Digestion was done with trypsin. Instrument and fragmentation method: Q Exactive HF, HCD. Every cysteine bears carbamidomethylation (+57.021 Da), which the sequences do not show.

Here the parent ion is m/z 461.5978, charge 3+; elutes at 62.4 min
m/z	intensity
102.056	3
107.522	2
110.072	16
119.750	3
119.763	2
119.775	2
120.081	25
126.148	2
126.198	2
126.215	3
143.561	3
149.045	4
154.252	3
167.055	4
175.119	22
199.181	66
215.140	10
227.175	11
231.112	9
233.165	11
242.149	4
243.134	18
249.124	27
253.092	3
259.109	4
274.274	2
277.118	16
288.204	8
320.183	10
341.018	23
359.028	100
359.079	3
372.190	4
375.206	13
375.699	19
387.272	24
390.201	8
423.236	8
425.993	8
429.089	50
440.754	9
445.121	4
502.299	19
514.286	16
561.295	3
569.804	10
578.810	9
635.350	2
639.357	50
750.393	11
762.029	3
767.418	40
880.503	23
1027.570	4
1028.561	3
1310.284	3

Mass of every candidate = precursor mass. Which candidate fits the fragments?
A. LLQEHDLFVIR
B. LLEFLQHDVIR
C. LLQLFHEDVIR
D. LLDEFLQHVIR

Select B (LLEFLQHDVIR).

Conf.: firm
Marked peaks: 175.119 y1, 288.204 y2, 387.272 y3, 502.299 y4, 639.357 y5, 320.183 y5 2+, 767.418 y6, 880.503 y7, 440.754 y7 2+, 1027.570 y8, 514.286 y8 2+, 578.810 y9 2+, 635.350 y10 2+, 227.175 b2, 750.393 y6-NH3, 375.206 y6-H2O 2+, 375.699 y6-NH3 2+, 569.804 y9-H2O 2+, 199.181 a2, 215.140 int LE-CO, 242.149 int LQ, 243.134 int LE, 249.124 int EF-CO, 253.092 int HD, 259.109 int EF-H2O, 277.118 int EF, 372.190 int LEF-H2O, 390.201 int LEF, 102.056 immonium E, 110.072 immonium H, 120.081 immonium F